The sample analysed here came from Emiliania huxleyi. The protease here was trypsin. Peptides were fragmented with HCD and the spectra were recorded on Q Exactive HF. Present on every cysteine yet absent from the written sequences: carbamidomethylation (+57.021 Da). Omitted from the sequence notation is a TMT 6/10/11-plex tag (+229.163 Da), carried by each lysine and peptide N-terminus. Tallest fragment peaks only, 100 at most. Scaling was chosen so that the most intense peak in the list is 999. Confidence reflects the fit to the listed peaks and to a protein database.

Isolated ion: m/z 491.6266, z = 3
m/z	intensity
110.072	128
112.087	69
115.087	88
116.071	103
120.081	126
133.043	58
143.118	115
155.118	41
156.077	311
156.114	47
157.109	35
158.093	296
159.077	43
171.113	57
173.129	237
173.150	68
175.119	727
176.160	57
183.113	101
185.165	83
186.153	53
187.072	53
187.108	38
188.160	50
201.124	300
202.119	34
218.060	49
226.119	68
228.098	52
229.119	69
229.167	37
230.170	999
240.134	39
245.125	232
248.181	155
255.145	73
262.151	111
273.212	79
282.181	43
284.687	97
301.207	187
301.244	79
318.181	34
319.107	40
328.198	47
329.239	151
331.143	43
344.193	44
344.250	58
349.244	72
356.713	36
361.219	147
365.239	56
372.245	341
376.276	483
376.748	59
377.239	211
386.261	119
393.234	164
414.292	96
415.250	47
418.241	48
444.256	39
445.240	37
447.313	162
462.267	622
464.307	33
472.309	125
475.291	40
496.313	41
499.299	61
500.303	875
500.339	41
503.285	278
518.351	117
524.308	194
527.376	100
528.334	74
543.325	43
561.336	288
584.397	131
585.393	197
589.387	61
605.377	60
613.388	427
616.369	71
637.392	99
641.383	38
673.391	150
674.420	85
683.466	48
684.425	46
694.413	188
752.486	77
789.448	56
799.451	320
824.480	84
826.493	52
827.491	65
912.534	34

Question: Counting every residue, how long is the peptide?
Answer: 12 residues in total.

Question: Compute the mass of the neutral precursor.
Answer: 1471.858 Da; that is (m/z − 1.00728) times 3.

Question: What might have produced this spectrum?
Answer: VGNLADLVTVSR 99%

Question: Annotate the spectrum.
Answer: imm. R-17 112.09 | y1-18 157.11 | y1-17 158.09 | y1 175.12 | tag ion 230.17 | y2-17 245.13 | y2 262.15 | a1 301.24 | b1 329.24 | y3-17 344.19 | y3 361.22 | b2 386.26 | y4-18 444.26 | y4-17 445.24 | y4 462.27 | a3 472.31 | b3 500.30 | y5-18 543.33 | y5 561.34 | a4 585.39 | b4 613.39 | y6 674.42 | b5 684.43 | y7 789.45 | b6 799.45 | b7 912.53

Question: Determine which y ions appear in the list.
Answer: y1, y2, y3, y4, y5, y6 and y7.

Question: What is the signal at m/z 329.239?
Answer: The signal at m/z 329.239 is annotated b1: the first residue (V), charge 1+.